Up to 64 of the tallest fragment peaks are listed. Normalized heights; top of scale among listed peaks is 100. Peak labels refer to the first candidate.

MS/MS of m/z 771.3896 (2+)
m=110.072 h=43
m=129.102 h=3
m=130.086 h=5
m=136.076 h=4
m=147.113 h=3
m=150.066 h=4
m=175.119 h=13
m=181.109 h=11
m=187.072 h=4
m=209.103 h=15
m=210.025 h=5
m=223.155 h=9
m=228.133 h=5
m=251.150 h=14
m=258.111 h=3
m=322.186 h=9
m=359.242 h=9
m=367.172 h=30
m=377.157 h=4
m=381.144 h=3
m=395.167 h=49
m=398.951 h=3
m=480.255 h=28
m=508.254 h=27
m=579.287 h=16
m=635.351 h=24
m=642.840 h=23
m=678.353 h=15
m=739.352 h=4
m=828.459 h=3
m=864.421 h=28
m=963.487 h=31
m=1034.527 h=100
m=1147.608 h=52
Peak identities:
110.07  Imm-H
175.12  y1
181.11  int(AH-CO)
187.07  b2
209.10  int(AH)
223.16  int(HL-CO)
251.15  int(HL)
258.11  b3
322.19  int(AHL)
359.24  y3
367.17  a4
377.16  b4-H2O
395.17  b4
480.26  a5
508.25  b5
579.29  b6
635.35  y5
642.84  y11²⁺
678.35  b7
864.42  y7
963.49  y8
1034.53  y9
1147.61  y10
Assignment: GEAHLAVNDFELAR
Estimated probability: 0.99
PTMs: none
Calculated monoisotopic mass: 1540.7634 Da
Explained intensity: 93%
Cleavages seen: 9 of 13
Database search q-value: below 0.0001
Species: Homo sapiens
Order taken from the database: G1-E2, N8-D9, F10-E11, L12-A13

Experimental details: Source species: Homo sapiens. Sample details: strain: U2OS; material: cells. Proteolysis was carried out with trypsin. Spectra were acquired on Q Exactive.